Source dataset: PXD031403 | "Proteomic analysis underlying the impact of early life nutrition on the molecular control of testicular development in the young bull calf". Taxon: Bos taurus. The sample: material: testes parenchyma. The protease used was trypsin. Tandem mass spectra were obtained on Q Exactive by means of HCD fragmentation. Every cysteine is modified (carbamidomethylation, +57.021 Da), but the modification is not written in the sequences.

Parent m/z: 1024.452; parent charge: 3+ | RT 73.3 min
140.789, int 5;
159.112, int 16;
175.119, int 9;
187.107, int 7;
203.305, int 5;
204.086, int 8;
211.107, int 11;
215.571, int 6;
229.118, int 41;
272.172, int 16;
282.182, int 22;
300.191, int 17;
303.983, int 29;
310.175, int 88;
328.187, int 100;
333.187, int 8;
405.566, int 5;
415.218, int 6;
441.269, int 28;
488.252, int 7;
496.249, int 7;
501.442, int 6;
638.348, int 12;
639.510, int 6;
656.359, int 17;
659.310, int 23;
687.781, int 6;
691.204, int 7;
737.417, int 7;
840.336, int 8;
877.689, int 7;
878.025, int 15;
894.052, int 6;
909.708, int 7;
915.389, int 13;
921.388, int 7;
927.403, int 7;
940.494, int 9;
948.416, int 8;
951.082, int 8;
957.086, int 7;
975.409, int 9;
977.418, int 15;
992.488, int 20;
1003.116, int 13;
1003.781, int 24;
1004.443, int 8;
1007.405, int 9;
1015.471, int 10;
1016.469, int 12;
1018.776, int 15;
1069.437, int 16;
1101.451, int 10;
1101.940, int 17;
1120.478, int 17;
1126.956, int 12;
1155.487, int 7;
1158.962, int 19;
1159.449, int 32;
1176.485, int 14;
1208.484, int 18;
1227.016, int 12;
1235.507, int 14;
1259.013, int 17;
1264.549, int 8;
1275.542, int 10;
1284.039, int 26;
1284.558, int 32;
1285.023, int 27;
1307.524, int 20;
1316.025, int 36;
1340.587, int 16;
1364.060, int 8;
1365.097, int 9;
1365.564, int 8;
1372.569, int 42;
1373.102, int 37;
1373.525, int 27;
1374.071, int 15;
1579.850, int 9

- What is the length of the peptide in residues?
  The peptide has 26 residues.

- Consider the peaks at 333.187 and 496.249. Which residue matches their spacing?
  The match is tyrosine (Y): gap 163.062, residue mass 163.063.

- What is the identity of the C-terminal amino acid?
  Arginine [R].

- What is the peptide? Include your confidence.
    [+42.0106]-VSVINTVDTSHEDM[+15.9949]IHDAQM[+15.9949]DYYGTR (99%)

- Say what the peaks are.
  328.187 -> b3; 310.175 -> b3-18; 1372.569 -> y11; 229.118 -> b2; 1316.025 -> y22^2; 441.269 -> b4; 1284.039 -> y22-64^2; 659.310 -> y5; 1307.524 -> y22-17^2; 1158.962 -> y19^2; 1208.484 -> y20^2; 656.359 -> b6; 300.191 -> a3; 1120.478 -> y9; 1259.013 -> y21^2; 159.112 -> int. SV-28; 977.418 -> y25^3; 1018.776 -> parent-17^3; 1176.485 -> y20-64^2; 1235.507 -> y10; 1003.116 -> parent-64^3; 915.389 -> y23^3; 1227.016 -> y21-64^2; 638.348 -> b6-18; 1126.956 -> y19-64^2; 211.107 -> b2-18; 1101.451 -> y18^2; 175.119 -> y1; 1007.405 -> y16^2; 975.409 -> y16-64^2; 948.416 -> y24^3; 333.187 -> y3; 1364.060 -> y23-17^2; 496.249 -> y4; 187.107 -> int. SV; 921.388 -> y7; 737.417 -> b7-18